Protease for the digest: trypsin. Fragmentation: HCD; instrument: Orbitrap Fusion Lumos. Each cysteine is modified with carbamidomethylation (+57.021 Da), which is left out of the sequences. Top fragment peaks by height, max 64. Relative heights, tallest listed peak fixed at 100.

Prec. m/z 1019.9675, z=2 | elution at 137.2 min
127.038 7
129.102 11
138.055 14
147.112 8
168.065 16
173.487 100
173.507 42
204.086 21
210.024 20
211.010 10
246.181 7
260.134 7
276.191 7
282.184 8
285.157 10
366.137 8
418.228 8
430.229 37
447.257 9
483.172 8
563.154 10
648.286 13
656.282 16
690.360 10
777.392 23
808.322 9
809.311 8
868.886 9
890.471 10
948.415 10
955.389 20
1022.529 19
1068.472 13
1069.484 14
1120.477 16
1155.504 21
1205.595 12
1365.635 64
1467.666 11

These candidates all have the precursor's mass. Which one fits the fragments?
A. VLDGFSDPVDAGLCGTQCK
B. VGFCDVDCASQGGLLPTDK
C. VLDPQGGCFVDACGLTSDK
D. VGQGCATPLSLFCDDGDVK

Final answer: D, VGQGCATPLSLFCDDGDVK.

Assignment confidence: 99%
Fragment matches: 147.112 is y1 | 246.181 is y2 | 418.228 is y4 | 648.286 is y6 | 808.322 is y7 | 955.389 is y8 | 1068.472 is y9 | 1155.504 is y10 | 1365.635 is y12 | 285.157 is b3 | 868.886 is y16-H2O(2+) | 656.282 is b7-H2O | 129.102 is a2 | 1069.484 is y9 iso1